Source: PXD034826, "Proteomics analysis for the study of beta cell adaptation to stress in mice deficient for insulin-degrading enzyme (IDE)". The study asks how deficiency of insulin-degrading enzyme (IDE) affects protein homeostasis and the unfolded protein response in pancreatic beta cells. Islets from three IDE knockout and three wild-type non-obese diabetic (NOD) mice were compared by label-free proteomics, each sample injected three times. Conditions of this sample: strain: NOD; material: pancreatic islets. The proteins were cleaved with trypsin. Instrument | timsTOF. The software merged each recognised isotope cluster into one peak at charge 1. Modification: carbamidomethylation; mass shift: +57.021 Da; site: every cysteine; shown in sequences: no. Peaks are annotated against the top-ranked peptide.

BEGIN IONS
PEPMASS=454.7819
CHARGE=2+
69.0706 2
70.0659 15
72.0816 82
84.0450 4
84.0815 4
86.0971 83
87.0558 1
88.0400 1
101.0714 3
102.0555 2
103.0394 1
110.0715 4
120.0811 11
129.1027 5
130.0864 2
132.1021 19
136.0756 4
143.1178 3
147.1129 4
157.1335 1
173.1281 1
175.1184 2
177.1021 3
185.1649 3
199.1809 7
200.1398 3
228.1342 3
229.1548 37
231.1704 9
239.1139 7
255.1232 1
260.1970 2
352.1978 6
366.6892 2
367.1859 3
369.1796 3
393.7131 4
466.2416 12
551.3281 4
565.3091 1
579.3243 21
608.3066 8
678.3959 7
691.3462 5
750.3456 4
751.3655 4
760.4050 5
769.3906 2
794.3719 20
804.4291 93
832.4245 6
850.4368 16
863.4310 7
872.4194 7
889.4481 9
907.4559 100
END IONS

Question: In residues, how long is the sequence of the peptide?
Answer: 8 residues long.

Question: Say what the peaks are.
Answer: 132.1021 [y1 +I], 231.1704 [y2 +V], 239.1139 [b2 +TH], 352.1978 [b3 +I], 466.2416 [b4 +N], 579.3243 [b5 +I], 678.3959 [b6 +V], 551.3281 [a5], 72.0816 [imm V], 86.0971 [imm L/I], 87.0558 [imm N], 110.0715 [imm H]

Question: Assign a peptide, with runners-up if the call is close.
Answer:
  THINIVVI	0.98

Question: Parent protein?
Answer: Elongation factor 1-alpha 1 (Eef1a1, P10126), residues 6 to 13; it is shared, with other genes numbering 1.

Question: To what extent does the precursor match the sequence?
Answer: Error in ppm: +0.2 (calculated m/z 454.7818).